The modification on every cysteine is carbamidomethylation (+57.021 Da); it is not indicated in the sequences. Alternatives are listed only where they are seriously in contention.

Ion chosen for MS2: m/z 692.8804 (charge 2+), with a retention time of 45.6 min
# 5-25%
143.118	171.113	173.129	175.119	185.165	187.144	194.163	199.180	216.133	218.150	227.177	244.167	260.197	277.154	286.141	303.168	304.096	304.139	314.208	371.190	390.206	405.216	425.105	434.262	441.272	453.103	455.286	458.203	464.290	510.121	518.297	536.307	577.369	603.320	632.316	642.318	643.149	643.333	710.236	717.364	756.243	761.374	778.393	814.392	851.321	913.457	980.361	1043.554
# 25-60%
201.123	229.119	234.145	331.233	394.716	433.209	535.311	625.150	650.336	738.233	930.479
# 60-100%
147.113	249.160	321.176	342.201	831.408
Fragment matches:
175.119 y(1) +R
390.206 y(3) +SQ
603.320 y(6) +GGV
717.364 y(7) +N
831.408 y(8) +N
930.479 y(9) +V
1043.554 y(10) +L
229.119 b(2) +ID
342.201 b(3) +I
455.286 b(4) +L
913.457 y(9)-NH3
201.123 a(2)
314.208 a(3)
441.272 int DILV
Proposed sequence: IDILVNNGGVSQR
Est. probability: 99%
PTMs: none
Monoisotopic mass: 1383.7470 Da
Error: -0.6 ppm
Share of listed intensity explained: 27%
Bond coverage: 8 of 12
Protein: Dehydrogenase/reductase 7 (DHRS7, A0AAA9SJP4)
Protein positions: 132-144
Stretches of unproven order: I1-D2, G8-V10, S11-Q12

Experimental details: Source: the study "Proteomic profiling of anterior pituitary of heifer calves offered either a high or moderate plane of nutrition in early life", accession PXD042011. Sample origin: Bos taurus. Conditions of this sample: material: anterior pituitary; treatment: high plane of nutrition; time: 21 weeks of age. The proteins had been digested by trypsin. MS instrument: Q Exactive HF | fragmentation: HCD.